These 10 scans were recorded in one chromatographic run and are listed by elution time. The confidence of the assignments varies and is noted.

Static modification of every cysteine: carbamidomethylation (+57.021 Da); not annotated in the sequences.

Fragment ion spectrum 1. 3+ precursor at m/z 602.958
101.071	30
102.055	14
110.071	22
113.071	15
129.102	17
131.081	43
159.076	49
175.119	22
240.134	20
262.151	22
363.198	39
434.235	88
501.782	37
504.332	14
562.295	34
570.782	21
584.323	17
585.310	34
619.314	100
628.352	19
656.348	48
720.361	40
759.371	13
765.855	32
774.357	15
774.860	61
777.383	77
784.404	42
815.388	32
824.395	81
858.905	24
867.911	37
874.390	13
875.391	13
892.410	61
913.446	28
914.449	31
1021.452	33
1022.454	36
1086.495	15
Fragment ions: y1 +R = 175.119; y2 +S = 262.151; y3 +T = 363.198; y4 +A = 434.235; y5 +Q = 562.295; y6 +G = 619.314; y7 +T = 720.361; y8 +G = 777.383; y9 +N[Deamidated] = 892.410; y10 +E = 1021.452; y15(2+) = 774.357; b2 +AS = 159.076; b6 = 585.310; b7 +A = 656.348; b8 +Q = 784.404; b9 +E = 913.446; y8-H2O = 759.371; y9-NH3 = 875.391; y16-NH3(2+) = 815.388; y17-NH3(2+) = 858.905; b3-H2O = 240.134; a2 = 131.081; a7 = 628.352; imm Q = 101.071; imm E = 102.055; y15(2+) iso1 = 774.860; b9 iso1 = 914.449; y10 iso1 = 1022.454
Likeliest peptide: ASVNRGAQEN[Deamidated]GTGQATSR picked at isotope +2
Match confidence: 0.90
Also possible: none close

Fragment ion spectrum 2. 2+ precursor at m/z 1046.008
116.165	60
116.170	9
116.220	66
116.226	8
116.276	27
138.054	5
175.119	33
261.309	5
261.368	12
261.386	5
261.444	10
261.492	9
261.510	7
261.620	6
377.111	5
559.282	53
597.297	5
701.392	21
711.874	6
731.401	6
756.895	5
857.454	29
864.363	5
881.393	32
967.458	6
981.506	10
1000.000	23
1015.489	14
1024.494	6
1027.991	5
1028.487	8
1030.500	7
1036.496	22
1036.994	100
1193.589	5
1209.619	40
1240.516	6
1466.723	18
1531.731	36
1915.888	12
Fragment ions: y1 +R = 175.119; y5 = 559.282; y12 = 1209.619; y14(2+) +GR = 711.874; y16(2+) +YK = 857.454; b3 +SCE = 377.111; b7 = 881.393; b14 = 1531.731; b18 = 1915.888; b7-NH3 = 864.363; p-H2O(2+) = 1036.496; p-NH3(2+) = 1036.994
Likeliest peptide: SCEYKGRPPKAGAEPASER picked at isotope +1
Match confidence: 0.85
Also possible: none close

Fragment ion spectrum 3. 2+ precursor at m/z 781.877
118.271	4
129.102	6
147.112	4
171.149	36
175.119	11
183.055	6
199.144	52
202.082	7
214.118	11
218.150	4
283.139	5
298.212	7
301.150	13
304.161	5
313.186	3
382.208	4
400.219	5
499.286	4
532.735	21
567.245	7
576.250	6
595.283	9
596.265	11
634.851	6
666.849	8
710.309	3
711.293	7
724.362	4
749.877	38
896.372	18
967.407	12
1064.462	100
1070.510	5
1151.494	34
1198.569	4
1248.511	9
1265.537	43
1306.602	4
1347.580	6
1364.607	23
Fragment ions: y1 +R = 175.119; y2 +E = 304.161; y4 +YQ[Deamidated] = 596.265; y5 +D = 711.293; y7 +NA = 896.372; y8 +A = 967.407; y9 +P = 1064.462; y9(2+) = 532.735; y10 +S = 1151.494; y10(2+) = 576.250; y11 +N = 1265.537; y12 +V = 1364.607; b2 +VV = 199.144; b3 +V = 298.212; b5 +NS = 499.286; y10-H2O(2+) = 567.245; y11-NH3 = 1248.511; y12-NH3 = 1347.580; a2 = 171.149; internal-NS = 202.082; internal-VN = 214.118; internal-PAN = 283.139; internal-VNS = 301.150; internal-VVN = 313.186; internal-VVNS = 400.219
Likeliest peptide: VVVNSPANADYQ[Deamidated]ER
Match confidence: 0.75
Also possible: VVVNSPAN[Deamidated]ADYQER, 0.20
Localization is not certain.

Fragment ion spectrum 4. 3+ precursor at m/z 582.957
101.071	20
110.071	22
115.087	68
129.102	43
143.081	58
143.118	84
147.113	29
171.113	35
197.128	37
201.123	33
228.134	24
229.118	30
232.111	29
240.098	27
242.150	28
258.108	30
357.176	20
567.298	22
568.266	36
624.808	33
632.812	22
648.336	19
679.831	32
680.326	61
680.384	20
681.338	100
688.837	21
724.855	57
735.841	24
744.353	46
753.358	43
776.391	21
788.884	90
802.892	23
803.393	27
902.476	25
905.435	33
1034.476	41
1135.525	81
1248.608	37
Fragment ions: y1 +K = 147.113; y5 = 648.336; y6 +Q = 776.391; y7 +E = 905.435; y8 +E = 1034.476; y9 +T = 1135.525; y9(2+) = 568.266; y10 +L = 1248.608; y10(2+) = 624.808; y11(2+) +Q = 688.837; y12(2+) +E = 753.358; y13(2+) +V = 802.892; b2 +AA = 143.081; b3 +V = 242.150; y1-H2O = 129.102; y11-H2O(2+) = 679.831; y11-NH3(2+) = 680.326; y12-H2O(2+) = 744.353; a2 = 115.087; internal-AV-CO = 143.118; internal-AV = 171.113; internal-VE-CO = 201.123; internal-VE = 229.118; internal-EQ-H2O = 240.098; internal-EQ = 258.108; internal-VEQ = 357.176; imm Q = 101.071; y13(2+) iso1 = 803.393
Likeliest peptide: AAVEQLTEEQKN[Ammonia-loss]EFK
Match confidence: 0.70
Also possible: none close

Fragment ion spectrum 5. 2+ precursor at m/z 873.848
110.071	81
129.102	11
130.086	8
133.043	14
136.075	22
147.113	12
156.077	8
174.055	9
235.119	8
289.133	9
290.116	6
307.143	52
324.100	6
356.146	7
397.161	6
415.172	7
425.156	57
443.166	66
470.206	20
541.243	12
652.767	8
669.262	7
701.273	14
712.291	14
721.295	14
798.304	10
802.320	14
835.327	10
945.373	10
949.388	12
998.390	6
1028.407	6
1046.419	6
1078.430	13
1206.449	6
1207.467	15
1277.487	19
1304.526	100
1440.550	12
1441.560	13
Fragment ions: y1 +K = 147.113; y2 +C = 307.143; y3 +Y = 470.206; y4 +A = 541.243; y5 +C = 701.273; y6 +T = 802.320; y7 +F = 949.388; y8 +E = 1078.430; y9 +E = 1207.467; y10 +P = 1304.526; y10(2+) = 652.767; y11(2+) +H = 721.295; b3 +SW[Dioxidation]H = 443.166; b5 +PE = 669.262; b6 +E = 798.304; b7 +F = 945.373; b8 +T = 1046.419; b9 +C = 1206.449; b10 +A = 1277.487; b11 +Y = 1440.550; y1-H2O = 129.102; y1-NH3 = 130.086; y2-H2O = 289.133; y2-NH3 = 290.116; y11-H2O(2+) = 712.291; b3-H2O = 425.156; b8-H2O = 1028.407; a3 = 415.172; internal-HP = 235.119; internal-YC = 324.100; internal-PEE = 356.146; imm H = 110.071; imm C(cam) = 133.043; imm Y = 136.075; b11 iso1 = 1441.560
Likeliest peptide: SW[Dioxidation]HPEEFTCAYCK
Match confidence: 0.90
Also possible: none close

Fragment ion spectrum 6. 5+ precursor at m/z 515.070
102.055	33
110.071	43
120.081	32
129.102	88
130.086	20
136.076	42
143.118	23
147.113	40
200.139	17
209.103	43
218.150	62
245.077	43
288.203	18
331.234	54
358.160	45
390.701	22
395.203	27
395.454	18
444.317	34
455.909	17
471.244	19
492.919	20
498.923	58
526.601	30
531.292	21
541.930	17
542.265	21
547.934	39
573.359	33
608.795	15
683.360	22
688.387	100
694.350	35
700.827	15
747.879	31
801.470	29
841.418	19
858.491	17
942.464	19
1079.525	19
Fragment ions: y1 +K = 147.113; y2 +A = 218.150; y3 +I = 331.234; y4 +I = 444.317; y5 +E = 573.359; y6 +D = 688.387; y7 +L = 801.470; y8 +G = 858.491; b2 +HA = 209.103; b7(2+) = 390.701; b12(2+) = 683.360; b12(3+) = 455.909; b13(2+) +E = 747.879; b13(3+) = 498.923; b14(3+) +M[Oxidation] = 547.934; y1-H2O = 129.102; y1-NH3 = 130.086; y2-H2O = 200.139; internal-DE = 245.077; internal-LDE = 358.160; internal-LDEI = 471.244; imm E = 102.055; imm H = 110.071
Likeliest peptide: HATENKVKNLTEEM[Oxidation]AGLDEIIAK picked at isotope +1
Match confidence: 0.99
Also possible: none close

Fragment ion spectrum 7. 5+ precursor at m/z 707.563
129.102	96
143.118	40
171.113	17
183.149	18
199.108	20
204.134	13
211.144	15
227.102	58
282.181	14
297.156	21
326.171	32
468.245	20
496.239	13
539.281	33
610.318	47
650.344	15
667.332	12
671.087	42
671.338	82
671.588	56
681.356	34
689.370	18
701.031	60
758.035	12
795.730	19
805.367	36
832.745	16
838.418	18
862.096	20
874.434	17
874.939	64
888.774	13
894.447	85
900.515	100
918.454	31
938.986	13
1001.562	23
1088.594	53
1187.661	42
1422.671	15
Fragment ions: y2 +GK = 204.134; y13(2+) = 650.344; y21(3+) = 758.035; y22(3+) +L = 795.730; y23(3+) +Q = 838.418; y24(3+) +A = 862.096; y25(3+) +P = 894.447; b2 +AV = 171.113; y1-H2O = 129.102; a2 = 143.118
Likeliest peptide: AVPLAGEAAAPAQLQNTEKQEDSHSGQKGMAVLGK picked at isotope +2
Match confidence: 0.45
Also possible: AVPLAGEAAAPAQLQN[Deamidated]TEKQEDSHSGQKGMAVLGK picked at isotope +1, 0.05
A deamidated peptide is hard to tell from a heavier isotope of the unmodified one.

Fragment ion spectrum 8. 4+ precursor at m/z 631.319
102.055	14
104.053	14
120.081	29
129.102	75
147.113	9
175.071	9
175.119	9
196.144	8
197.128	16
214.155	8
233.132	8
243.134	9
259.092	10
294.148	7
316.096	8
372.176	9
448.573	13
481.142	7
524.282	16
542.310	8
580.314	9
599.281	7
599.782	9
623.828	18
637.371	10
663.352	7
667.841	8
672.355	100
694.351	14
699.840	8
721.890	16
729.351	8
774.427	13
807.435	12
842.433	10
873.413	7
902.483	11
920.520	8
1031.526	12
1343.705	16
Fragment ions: y1 +R = 175.119; y4 +TFT = 524.282; y5 +L = 637.371; y6 +H = 774.427; y7 +Q = 902.483; y8 +E = 1031.526; y9(2+) +K = 580.314; y10(2+) +S = 623.828; y11 +P = 1343.705; y11(2+) = 672.355; y11(3+) = 448.573; y12(2+) +V = 721.890; b4 = 481.142; y11-H2O(2+) = 663.352; b3-H2O = 316.096; a2 = 175.071; internal-VP = 197.128; internal-IE = 243.134; internal-EE = 259.092; internal-IEE = 372.176; imm E = 102.055; imm M = 104.053; imm F = 120.081
Likeliest peptide: DSMM[Oxidation]IEELLVPSKEQHLTFTR picked at isotope +2
Match confidence: 0.90
Also possible: DSM[Oxidation]MIEELLVPSKEQHLTFTR picked at isotope +2, 0.10
Localization is not certain.

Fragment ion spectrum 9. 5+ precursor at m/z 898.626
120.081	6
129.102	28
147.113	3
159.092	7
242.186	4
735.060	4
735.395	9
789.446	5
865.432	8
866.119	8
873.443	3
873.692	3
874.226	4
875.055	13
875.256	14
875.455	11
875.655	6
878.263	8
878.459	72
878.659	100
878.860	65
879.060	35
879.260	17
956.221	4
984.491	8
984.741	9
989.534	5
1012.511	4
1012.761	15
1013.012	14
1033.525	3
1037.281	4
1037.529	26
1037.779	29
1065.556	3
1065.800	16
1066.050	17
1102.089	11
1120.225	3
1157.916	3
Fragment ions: y18(2+) = 989.534; y20(2+) +PQ = 1102.089; y20(3+) = 735.060; imm F = 120.081; imm W = 159.092; y20(3+) iso1 = 735.395
Likeliest peptide: QAIDDDCNQTGQM[Oxidation]TAGFLDWPQGTFASQVTLEGDKLKVER picked at isotope +3
Match confidence: 0.35
Also possible: QAIDDDCNQTGQMTAGFLDW[Oxidation]PQGTFASQVTLEGDKLKVER picked at isotope +3, 0.20
Localization is not certain.

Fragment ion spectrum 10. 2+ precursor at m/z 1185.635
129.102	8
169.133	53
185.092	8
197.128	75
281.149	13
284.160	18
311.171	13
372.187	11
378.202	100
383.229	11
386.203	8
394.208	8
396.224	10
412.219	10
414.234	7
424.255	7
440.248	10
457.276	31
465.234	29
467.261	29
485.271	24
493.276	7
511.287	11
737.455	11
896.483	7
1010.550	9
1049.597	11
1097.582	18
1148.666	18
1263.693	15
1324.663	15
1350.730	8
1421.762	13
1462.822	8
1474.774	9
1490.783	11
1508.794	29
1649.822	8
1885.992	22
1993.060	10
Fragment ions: y2 +VY = 281.149; y3 +P = 378.202; y4 +S = 465.234; y14 = 1474.774; y19 = 1885.992; b5 = 372.187; b6 +L = 485.271; b11 = 896.483; b16 = 1462.822; b22 = 1993.060; y23-H2O(2+) = 1097.582; b6-H2O = 467.261; a6 = 457.276; internal-SPV = 284.160; internal-PGGSL = 412.219
Likeliest peptide: ASGVGLPGGSLPIKDLAVDSASPVY
Match confidence: 0.90
Also possible: none close

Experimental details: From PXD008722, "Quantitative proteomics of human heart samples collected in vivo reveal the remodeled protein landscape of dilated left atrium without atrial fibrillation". The sample was taken from Homo sapiens. The enzyme used for digestion was trypsin. The spectra come from Q Exactive, and fragmentation was by HCD.